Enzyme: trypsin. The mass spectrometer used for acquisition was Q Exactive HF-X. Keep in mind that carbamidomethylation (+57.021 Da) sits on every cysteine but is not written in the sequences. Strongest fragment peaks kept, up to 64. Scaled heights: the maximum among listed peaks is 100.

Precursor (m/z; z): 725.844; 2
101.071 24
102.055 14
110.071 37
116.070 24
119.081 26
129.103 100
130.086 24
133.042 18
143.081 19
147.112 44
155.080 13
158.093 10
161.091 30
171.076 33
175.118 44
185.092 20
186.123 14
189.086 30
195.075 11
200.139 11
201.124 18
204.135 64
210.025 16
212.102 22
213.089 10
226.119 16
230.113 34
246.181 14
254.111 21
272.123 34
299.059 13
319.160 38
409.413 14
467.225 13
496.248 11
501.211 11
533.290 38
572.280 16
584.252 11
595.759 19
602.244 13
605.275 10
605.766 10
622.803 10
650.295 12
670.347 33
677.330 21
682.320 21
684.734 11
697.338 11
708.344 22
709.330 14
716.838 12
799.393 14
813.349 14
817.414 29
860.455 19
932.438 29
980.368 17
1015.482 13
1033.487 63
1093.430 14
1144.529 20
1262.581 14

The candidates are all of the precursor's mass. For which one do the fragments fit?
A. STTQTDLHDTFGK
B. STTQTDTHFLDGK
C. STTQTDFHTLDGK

The answer is C, STTQTDFHTLDGK.

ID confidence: 0.99
Fragment annotation: 147.112 (y1), 204.135 (y2), 319.160 (y3), 533.290 (y5), 670.347 (y6), 817.414 (y7), 932.438 (y8), 1033.487 (y9), 1262.581 (y11), 682.320 (y12^2+), 189.086 (b2), 129.103 (y1-18), 130.086 (y1-17), 186.123 (y2-18), 799.393 (y7-18), 1015.482 (y9-18), 1144.529 (y10-17), 622.803 (y11-18^2+), 171.076 (b2-18), 272.123 (b3-18), 501.211 (b9-18^2+), 161.091 (a2), 716.838 (precursor-18^2+), 212.102 (TQ-18 internal), 230.113 (TQ internal), 101.071 (Imm-Q), 110.071 (Imm-H)